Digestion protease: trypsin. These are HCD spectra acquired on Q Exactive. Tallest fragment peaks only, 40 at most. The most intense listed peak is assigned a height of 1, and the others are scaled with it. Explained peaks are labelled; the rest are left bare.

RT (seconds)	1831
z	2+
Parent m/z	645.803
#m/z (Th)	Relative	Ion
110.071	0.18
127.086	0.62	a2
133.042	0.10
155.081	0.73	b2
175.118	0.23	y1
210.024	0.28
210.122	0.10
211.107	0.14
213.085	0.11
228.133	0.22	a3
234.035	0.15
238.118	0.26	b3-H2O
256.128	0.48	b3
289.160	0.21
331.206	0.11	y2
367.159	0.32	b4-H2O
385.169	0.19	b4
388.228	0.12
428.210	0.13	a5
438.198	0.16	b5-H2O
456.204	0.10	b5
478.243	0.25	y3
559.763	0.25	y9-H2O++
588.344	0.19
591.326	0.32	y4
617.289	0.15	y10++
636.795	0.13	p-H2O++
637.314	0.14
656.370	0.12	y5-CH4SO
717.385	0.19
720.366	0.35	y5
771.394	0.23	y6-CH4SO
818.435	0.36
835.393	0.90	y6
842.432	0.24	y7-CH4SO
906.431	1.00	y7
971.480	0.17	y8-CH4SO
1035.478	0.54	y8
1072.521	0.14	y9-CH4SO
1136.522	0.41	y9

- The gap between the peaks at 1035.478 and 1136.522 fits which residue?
  Peak-to-peak difference 101.044; matches threonine (T), residue mass 101.048.

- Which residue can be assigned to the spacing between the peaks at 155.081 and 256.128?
  The spacing comes out at 101.047. That corresponds to threonine (T), residue mass 101.048.

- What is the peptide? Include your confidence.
  * GPTEADELM(ox)K(fo)R, 90%

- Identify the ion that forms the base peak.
  m/z 906.431 is labelled y7, which refers to the last 7 residues (ADELMKR), charge 1+.